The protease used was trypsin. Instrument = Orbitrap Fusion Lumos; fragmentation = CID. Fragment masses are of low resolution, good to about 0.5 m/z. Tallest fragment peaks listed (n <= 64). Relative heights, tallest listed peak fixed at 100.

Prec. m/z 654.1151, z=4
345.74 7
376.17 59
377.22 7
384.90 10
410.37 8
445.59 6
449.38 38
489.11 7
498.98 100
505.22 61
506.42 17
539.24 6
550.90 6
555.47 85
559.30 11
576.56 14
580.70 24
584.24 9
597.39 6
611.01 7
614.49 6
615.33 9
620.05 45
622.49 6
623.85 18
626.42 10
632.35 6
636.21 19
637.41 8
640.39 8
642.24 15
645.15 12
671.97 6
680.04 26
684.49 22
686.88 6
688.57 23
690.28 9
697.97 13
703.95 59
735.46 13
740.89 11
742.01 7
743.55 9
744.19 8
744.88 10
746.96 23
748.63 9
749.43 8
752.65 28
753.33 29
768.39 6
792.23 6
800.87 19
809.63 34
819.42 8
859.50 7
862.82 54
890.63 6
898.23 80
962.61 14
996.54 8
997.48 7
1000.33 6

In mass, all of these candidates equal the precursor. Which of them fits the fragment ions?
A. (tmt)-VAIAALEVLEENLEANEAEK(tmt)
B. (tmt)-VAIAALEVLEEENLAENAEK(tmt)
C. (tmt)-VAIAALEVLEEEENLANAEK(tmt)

Answer: B
Matching the b and y ions to the spectrum gives 14 for A, 17 for B and 13 for C.

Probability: 99%
Marked peaks: {"345.74": "y4++", "376.17": "y1+", "377.22": "y1+ 13C", "410.37": "y5++", "449.38": "b7++", "498.98": "b8++", "505.22": "y2+", "555.47": "b9++", "559.30": "y3-NH3+ or y8++", "584.24": "b4+", "620.05": "b10++", "623.85": "y9++", "684.49": "b11++", "688.57": "y10++", "690.28": "y4+", "753.33": "y11++", "768.39": "b6+", "809.63": "y12++", "819.42": "y5+", "862.82": "b14++", "898.23": "b15++", "962.61": "b16++", "996.54": "b8+", "997.48": "b8+ 13C"}